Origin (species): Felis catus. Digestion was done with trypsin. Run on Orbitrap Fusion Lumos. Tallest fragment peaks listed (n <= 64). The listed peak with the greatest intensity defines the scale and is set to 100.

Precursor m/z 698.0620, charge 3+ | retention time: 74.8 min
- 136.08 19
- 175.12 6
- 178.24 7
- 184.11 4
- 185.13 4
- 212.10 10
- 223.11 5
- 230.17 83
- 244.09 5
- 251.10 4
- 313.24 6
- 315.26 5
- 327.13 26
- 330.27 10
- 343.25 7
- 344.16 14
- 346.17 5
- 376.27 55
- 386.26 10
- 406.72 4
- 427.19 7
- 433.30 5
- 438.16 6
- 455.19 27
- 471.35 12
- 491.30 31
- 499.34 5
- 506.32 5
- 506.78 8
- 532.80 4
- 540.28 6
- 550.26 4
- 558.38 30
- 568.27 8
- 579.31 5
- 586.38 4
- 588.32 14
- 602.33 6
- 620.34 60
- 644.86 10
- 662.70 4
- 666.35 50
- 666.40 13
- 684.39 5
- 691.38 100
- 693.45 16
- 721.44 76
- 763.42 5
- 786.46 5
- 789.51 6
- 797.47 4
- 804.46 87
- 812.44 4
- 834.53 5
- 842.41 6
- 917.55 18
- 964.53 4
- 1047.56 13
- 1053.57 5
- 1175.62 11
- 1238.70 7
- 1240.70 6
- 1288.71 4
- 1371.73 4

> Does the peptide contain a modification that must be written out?
Yes, it carries a TMT 6/10/11-plex tag on K4 and a TMT 6/10/11-plex tag on K14.

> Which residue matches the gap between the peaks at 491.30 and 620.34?
That is a gap of 129.04, so it matches glutamate (E) (residue mass 129.04).

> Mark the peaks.
136.08 → immonium Y
184.11 → internal PN-28
185.13 → internal LA
212.10 → internal PN
223.11 → a2
230.17 → cleaved tag
244.09 → internal DQ
251.10 → b2
327.13 → internal PND
346.17 → b3-18
376.27 → y1
455.19 → internal PNDQ
471.35 → internal LK(tmt)
491.30 → y2
558.38 → internal SLK(tmt)
568.27 → internal PNDQI
579.31 → b8-18^2
588.32 → b8^2
602.33 → y3-18
620.34 → y3
644.86 → b9^2
684.39 → internal K(tmt)PND
691.38 → y4
693.45 → a4
721.44 → b4
786.46 → y5-18
804.46 → y5
917.55 → y6
1047.56 → b7
1175.62 → b8
1288.71 → b9
1371.73 → y10

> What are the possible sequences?
YSLK(tmt)PNDQILAEDK(tmt) - 99%

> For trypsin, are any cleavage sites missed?
No missed cleavages.

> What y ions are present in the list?
y1, y2, y3, y4, y5, y6 and y10.

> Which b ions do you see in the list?
b2, b4, b7, b8 and b9.

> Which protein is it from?
Adenosine kinase (ADK, A0ABI8A0C3), residues 77 to 90.